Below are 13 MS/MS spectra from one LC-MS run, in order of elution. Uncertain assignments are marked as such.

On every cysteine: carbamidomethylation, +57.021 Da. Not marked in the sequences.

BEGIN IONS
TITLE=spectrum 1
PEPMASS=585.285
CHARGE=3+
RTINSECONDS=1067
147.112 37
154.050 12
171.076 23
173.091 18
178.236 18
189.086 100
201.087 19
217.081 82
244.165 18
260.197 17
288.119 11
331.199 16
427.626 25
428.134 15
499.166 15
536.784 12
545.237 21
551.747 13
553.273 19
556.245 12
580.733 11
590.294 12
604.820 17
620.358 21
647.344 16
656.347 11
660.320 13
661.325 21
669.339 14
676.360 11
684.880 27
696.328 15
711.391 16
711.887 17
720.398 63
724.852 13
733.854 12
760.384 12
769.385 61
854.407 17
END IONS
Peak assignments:
y1 +K: 147.112
y2 +I: 260.197
y10++: 604.820
y11++ +E: 669.339
y12++ +E: 733.854
y13++ +A: 769.385
b2 +SE: 217.081
b3 +A: 288.119
y11-H3PO4++: 620.358
y12-H3PO4++: 684.880
y12-H2O++: 724.852
y13-H3PO4++: 720.398
y13-H2O++: 760.384
a2: 189.086
internal-EA-CO: 173.091
internal-EA: 201.087
Best candidate: SEAEEGEVRT[Phospho]PTKIK
Estimated confidence: favoured, 65%
Also possible: SEAEEGEVRTPT[Phospho]KIK (outside chance, 25%)
The peaks do not settle the modification site.
Species: Mus musculus

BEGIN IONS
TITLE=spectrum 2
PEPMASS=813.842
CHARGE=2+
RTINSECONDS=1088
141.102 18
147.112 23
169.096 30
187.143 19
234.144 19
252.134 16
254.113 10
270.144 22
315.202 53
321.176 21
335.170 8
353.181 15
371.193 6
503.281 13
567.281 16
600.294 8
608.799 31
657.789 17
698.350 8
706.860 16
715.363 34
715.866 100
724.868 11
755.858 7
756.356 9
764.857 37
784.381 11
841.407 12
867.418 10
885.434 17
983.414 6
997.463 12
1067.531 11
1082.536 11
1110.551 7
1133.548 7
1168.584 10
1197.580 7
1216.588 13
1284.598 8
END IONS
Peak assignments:
y1 +K: 147.112
y2 +S: 234.144
y3 +S: 321.176
y8-NH3: 983.414
y11-H3PO4: 1133.548
y11-H3PO4++: 567.281
y12-H3PO4++: 657.789
a2: 187.143
p-H3PO4++: 764.857
Best candidate: TLT[Phospho]SGSRES[Phospho]NISSK
Estimated confidence: outside chance, 35%
Also possible: TLT[Phospho]S[Phospho]GSRESNISSK (outside chance, 25%); TLT[Phospho]SGS[Phospho]RESNISSK (outside chance, 15%); T[Phospho]LTSGSRES[Phospho]NISSK (outside chance, 5%)
The peaks do not settle the modification site.

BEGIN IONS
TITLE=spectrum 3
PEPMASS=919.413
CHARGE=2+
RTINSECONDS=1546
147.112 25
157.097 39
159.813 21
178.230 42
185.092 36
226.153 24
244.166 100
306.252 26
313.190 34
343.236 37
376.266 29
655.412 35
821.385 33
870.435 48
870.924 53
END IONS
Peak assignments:
y1 +K: 147.112
y2 +P: 244.166
y3 +V: 343.236
y6 +PSK: 655.412
b2 +SP: 185.092
y2-H2O: 226.153
a2: 157.097
Best candidate: SPSADQSLDDS[Phospho]PSKVPK
Estimated confidence: favoured, 80%
Also possible: SPSADQS[Phospho]LDDSPSKVPK (outside chance, 5%)
The peaks do not settle the modification site.
Species: Mus musculus

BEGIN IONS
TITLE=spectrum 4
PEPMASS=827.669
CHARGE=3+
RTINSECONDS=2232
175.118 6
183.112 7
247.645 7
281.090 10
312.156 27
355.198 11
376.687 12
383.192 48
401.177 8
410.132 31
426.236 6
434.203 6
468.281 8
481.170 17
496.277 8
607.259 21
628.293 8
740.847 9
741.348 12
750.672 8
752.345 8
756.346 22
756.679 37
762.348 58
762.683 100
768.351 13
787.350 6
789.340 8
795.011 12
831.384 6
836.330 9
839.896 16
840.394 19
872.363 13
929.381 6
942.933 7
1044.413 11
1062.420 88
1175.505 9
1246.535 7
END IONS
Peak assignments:
y1 +R: 175.118
y3++ +RY: 247.645
y5++ +EE: 376.687
y6++ +D: 434.203
b3 +ERD: 401.177
y12-H3PO4++: 740.847
y14-H3PO4++: 839.896
b5-H3PO4: 607.259
p-H3PO4+++: 795.011
y12-H3PO4++ isotope: 741.348
y14-H3PO4++ isotope: 840.394
Best candidate: ERDHS[Phospho]PTPSVFNS[Phospho]DEERYR
Estimated confidence: uncertain, 40%
Also possible: ERDHS[Phospho]PTPS[Phospho]VFNSDEERYR (uncertain, 40%); ERDHS[Phospho]PT[Phospho]PSVFNSDEERYR (outside chance, 5%)
The peaks do not settle the modification site.
Species: Mus musculus

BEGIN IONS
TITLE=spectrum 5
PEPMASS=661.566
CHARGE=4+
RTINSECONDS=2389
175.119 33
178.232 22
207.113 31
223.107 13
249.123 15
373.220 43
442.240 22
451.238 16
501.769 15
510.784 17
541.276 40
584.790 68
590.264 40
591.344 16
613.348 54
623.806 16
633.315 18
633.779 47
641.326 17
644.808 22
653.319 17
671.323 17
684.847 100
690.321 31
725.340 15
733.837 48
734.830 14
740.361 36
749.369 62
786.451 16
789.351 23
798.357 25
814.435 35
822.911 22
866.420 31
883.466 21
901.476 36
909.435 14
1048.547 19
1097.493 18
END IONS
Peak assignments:
y1 +R: 175.119
y3 +PT: 373.220
y10++: 590.264
y11++ +S: 633.779
y12++ +L: 690.321
y13++ +S: 733.837
y14++ +E: 798.357
b7: 814.435
b8 +S: 901.476
b8++: 451.238
b9 +F: 1048.547
y4-H3PO4: 442.240
y10-H3PO4++: 541.276
y11-H3PO4++: 584.790
y12-H3PO4++: 641.326
y13-H3PO4++: 684.847
y14-H3PO4++: 749.369
y14-H2O++: 789.351
y15-H3PO4++: 822.911
y16-H3PO4++: 866.420
b8-H2O: 883.466
b11-H2O++: 623.806
a7: 786.451
Best candidate: RKLEESASFESLSPSSRPDS[Phospho]PTR
Estimated confidence: probable, 85%
Formula: C107H176N33O43P | Species: Mus musculus

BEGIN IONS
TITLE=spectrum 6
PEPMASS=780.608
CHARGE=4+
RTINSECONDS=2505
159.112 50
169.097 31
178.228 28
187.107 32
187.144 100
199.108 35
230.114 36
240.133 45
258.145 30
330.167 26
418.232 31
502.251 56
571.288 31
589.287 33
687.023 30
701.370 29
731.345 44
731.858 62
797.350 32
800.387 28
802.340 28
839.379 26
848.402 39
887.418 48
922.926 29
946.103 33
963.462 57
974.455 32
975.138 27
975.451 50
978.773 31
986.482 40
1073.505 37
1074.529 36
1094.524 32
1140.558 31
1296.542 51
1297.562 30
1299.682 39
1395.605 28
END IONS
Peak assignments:
y4: 502.251
b2 +VS: 187.107
b3 +A: 258.145
b8: 800.387
b9 +S: 887.418
b10 +V: 986.482
b11 +S: 1073.505
y7-H3PO4: 802.340
y11-H3PO4: 1296.542
y12-H3PO4: 1395.605
y15-H3PO4++: 848.402
b2-H2O: 169.097
b3-H2O: 240.133
a2: 159.112
Best candidate: VSAEGEARSVSPGVTQAVVEEHCAS[Phospho]PEEK
Estimated confidence: probable, 90%
Formula: C125H204N37O52PS | Species: Mus musculus

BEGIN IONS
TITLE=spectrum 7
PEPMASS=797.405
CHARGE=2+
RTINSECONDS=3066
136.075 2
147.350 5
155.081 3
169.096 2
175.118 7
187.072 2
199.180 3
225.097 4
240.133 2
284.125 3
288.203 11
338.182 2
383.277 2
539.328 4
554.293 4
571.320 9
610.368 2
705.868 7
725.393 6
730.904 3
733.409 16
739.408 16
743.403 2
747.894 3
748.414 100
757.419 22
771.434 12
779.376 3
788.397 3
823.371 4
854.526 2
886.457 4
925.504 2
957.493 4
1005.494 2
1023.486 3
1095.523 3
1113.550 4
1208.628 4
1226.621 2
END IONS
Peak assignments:
y1 +R: 175.118
y2 +L: 288.203
y5 +PGE: 571.320
y7 +SL: 771.434
y8 +D: 886.457
y9 +A: 957.493
b3 +LLR: 383.277
b7: 823.371
b9 +SL: 1023.486
y5-NH3: 554.293
y11-H3PO4: 1113.550
b5-H3PO4: 539.328
b6-H3PO4: 610.368
b7-H3PO4: 725.393
b9-H3PO4: 925.504
b12-H3PO4: 1208.628
a2: 199.180
p-H3PO4++: 748.414
p-H2O++: 788.397
internal-PG: 155.081
internal-AD: 187.072
internal-PGE: 284.125
Best candidate: LLRSS[Phospho]ADSLPGELR
Estimated confidence: uncertain, 60%
Also possible: LLRS[Phospho]SADSLPGELR (outside chance, 35%)
The peaks do not settle the modification site.
Species: Mus musculus

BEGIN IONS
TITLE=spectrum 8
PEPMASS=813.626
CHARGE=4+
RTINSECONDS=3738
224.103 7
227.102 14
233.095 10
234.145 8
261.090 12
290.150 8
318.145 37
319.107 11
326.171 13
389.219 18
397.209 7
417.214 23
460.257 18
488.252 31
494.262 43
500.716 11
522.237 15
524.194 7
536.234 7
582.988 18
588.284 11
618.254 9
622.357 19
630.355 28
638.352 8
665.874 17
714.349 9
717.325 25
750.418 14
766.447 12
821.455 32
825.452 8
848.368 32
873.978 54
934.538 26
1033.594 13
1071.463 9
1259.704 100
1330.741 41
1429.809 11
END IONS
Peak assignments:
y2 +SK: 234.145
y3 +Y: 397.209
y4 +P: 494.262
y5 +K: 622.357
y6 +Q: 750.418
y7 +A: 821.455
y8 +L: 934.538
y11 +PEV: 1259.704
y11++: 630.355
y12 +A: 1330.741
y12++: 665.874
y13 +V: 1429.809
y15++ +GY: 825.452
y16++ +P: 873.978
y16+++: 582.988
b2 +ME: 261.090
b6: 618.254
b7 +V: 717.325
b8 +M: 848.368
a2: 233.095
internal-PE: 227.102
internal-PGY: 318.145
internal-PEV: 326.171
internal-KPY: 389.219
internal-PGYV: 417.214
internal-PGYVA: 488.252
internal-PEVLAQ: 638.352
Best candidate: MEGKGDVMSTACGT[Phospho]PGYVAPEVLAQKPYSK
Estimated confidence: uncertain, 45%
Also possible: MEGKGDVMS[Phospho]TACGTPGYVAPEVLAQKPYSK (outside chance, 30%); MEGKGDVMST[Phospho]ACGTPGYVAPEVLAQKPYSK (outside chance, 20%)
The peaks do not settle the modification site.
Species: Mus musculus

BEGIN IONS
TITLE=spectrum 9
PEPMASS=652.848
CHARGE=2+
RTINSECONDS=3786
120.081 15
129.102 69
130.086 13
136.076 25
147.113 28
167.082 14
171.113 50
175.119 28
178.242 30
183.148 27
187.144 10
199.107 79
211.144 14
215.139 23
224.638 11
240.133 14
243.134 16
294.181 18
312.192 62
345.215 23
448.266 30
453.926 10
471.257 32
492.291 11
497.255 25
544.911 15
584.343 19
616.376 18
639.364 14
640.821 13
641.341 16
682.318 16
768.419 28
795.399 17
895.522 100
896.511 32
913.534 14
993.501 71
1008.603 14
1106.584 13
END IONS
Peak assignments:
y1 +K: 147.113
y3 +PT: 345.215
y6 +IGS[Phospho]: 682.318
y7 +I: 795.399
y9 +PT: 993.501
y9++: 497.255
y10 +L: 1106.584
b2 +TP: 199.107
b3 +L: 312.192
y1-H2O: 129.102
y1-NH3: 130.086
y5-H3PO4: 471.257
y6-H3PO4: 584.343
y9-H3PO4: 895.522
y9-H3PO4++: 448.266
y10-H3PO4: 1008.603
b3-H2O: 294.181
a2: 171.113
internal-PL-CO: 183.148
internal-TI-CO: 187.144
internal-PL: 211.144
internal-TI: 215.139
Best candidate: TPLPTIIGS[Phospho]PTK
Estimated confidence: secure, 99%
Formula: C56H98N13O20P | Species: Mus musculus

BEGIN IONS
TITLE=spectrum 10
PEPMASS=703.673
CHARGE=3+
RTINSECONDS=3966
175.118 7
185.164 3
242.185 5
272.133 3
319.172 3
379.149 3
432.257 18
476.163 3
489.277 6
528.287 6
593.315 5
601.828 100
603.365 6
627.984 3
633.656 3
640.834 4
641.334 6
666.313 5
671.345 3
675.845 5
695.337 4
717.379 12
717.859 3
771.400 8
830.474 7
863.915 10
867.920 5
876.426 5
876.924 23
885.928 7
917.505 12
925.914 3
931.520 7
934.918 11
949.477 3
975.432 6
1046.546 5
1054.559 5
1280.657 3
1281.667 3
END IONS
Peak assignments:
y1 +R: 175.118
y3 +SG: 319.172
y4 +I: 432.257
y5 +G: 489.277
y7 +DL: 717.379
y8 +L: 830.474
y9 +S: 917.505
y10 +H: 1054.559
y12 +PE: 1280.657
y12++: 640.834
b2 +LK: 242.185
y18-H3PO4++: 949.477
y12++ isotope: 641.334
y12 isotope: 1281.667
Best candidate: LKGFDTS[Phospho]PEHSLDLGISGR
Estimated confidence: probable, 85%
Also possible: LKGFDT[Phospho]SPEHSLDLGISGR (outside chance, 15%)
The peaks do not settle the modification site.
Formula: C88H142N25O33P | Species: Mus musculus

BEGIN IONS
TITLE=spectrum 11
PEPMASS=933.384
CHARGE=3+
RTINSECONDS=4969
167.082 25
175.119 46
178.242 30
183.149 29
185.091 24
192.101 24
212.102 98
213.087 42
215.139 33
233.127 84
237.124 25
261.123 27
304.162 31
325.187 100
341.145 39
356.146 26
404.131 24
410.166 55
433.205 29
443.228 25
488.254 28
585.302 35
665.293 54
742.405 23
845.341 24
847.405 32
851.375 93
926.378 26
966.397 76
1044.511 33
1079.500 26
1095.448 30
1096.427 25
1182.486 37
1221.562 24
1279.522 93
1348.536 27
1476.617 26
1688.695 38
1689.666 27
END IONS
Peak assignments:
y1 +R: 175.119
y2 +E: 304.162
y3 +E: 433.205
y5 +TM: 665.293
y6 +W: 851.375
y7 +D: 966.397
y8 +E: 1095.448
y9 +S: 1182.486
y10 +P: 1279.522
y20+++: 845.341
y11-H3PO4: 1348.536
y12-H3PO4: 1476.617
y14-H3PO4: 1688.695
y15-H3PO4++: 926.378
a2: 237.124
internal-PNL: 325.187
internal-PDQ: 341.145
internal-YPNL: 488.254
internal-PYPNL: 585.302
Best candidate: YTPYPNLYPDQS[Phospho]PSEDWTMEER
Estimated confidence: secure, 99%
Formula: C121H169N28O45PS

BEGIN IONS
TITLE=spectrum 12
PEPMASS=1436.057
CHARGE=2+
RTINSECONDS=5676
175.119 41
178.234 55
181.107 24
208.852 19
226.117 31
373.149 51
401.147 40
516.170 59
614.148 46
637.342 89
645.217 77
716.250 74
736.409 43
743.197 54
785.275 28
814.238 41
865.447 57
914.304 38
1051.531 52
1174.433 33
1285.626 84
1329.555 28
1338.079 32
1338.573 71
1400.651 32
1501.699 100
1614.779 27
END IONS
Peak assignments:
y1 +R: 175.119
y5: 637.342
y6 +V: 736.409
y7 +E: 865.447
y8 +W: 1051.531
y10 +SF: 1285.626
y11 +D: 1400.651
y12 +T: 1501.699
y13 +I: 1614.779
b5-H3PO4: 614.148
b6-H3PO4: 743.197
Best candidate: [Acetyl]-S[Phospho]GS[Phospho]YDEASEEITDSFWEVGNYKR
Estimated confidence: uncertain, 40%
Also possible: [Acetyl]-SGS[Phospho]Y[Phospho]DEASEEITDSFWEVGNYKR (outside chance, 30%); [Acetyl]-S[Phospho]GSY[Phospho]DEASEEITDSFWEVGNYKR (outside chance, 25%)
The peaks do not settle the modification site.
Species: Mus musculus

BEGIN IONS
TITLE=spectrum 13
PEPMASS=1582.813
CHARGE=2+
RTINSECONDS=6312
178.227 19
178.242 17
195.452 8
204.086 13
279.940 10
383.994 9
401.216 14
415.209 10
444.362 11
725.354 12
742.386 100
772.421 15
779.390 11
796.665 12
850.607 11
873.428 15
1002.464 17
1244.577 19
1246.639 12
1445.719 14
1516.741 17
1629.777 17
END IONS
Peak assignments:
y3 +PER: 401.216
y6 +PPF: 742.386
y7 +M: 873.428
y8 +E: 1002.464
y10 +LE: 1244.577
y6-NH3: 725.354
b7-H2O: 772.421
Best candidate: AVEYLTLSSVASTDVLATVLEEMPPFPER
Estimated confidence: uncertain, 60%

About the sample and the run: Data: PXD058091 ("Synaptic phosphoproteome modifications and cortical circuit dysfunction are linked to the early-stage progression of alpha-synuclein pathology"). The material is from Mus musculus. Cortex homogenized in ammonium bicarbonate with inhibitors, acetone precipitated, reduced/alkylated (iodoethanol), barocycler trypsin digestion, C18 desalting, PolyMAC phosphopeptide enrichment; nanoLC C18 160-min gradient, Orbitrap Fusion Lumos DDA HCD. Sample conditions: strain: C57; material: sensorimotor cortex homogenate; treatment: alpha-synuclein preformed fibrils; time: 3 months post-injection; extract: phosphopeptide enrichment (PolyMAC). Proteins were cut into peptides with trypsin. Acquisition: HCD on Orbitrap Fusion Lumos.